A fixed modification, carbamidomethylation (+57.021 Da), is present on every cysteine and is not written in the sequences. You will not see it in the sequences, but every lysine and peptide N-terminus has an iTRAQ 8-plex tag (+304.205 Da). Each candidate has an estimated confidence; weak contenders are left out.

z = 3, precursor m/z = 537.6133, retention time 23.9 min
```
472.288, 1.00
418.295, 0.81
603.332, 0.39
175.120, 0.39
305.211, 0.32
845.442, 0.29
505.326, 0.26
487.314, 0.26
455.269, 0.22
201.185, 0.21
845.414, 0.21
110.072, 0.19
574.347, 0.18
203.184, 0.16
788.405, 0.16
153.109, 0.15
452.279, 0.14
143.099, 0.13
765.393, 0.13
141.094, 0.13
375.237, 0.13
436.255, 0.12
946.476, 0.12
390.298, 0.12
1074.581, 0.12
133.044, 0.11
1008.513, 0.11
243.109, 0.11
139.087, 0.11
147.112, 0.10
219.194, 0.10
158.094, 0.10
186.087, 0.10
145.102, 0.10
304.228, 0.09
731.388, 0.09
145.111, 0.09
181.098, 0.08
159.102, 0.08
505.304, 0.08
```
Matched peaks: 175.120: y1 +R, 375.237: y3 +TV, 472.288: y4 +P, 603.332: y5 +M, 731.388: y6 +Q, 788.405: y7 +G, 845.442: y8 +G, 946.476: y9 +T, 418.295: b1 +I, 505.326: b2 +S, 1008.513: b7, 158.094: y1-NH3, 455.269: y4-NH3, 487.314: b2-H2O, 390.298: a1, 186.087: int. GQ, 243.109: int. GGQ, 133.044: imm. C(cam), 305.211: whole tag
Proposed peptide: ISCTGGQMPTVR
Confidence in the match: 0.99
Modifications: only the fixed ones | Elemental formula: C59[13C]7H115N20[15N]O21S2 | Mass error: -2.6 ppm | Explained intensity: 65% | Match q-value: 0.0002 | Protein: Collagen type VI alpha 3 chain (COL6A3, A0ABI7X184) | Organism: Felis catus | Neutral mass: 1609.818 Da

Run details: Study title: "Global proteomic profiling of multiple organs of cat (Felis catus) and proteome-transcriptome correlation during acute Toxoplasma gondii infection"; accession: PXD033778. Biological source: Felis catus. Recorded for this sample: time: 7 days post-infection. Proteins were subjected to digestion with trypsin. The experiment used TripleTOF 5600 as its mass spectrometer.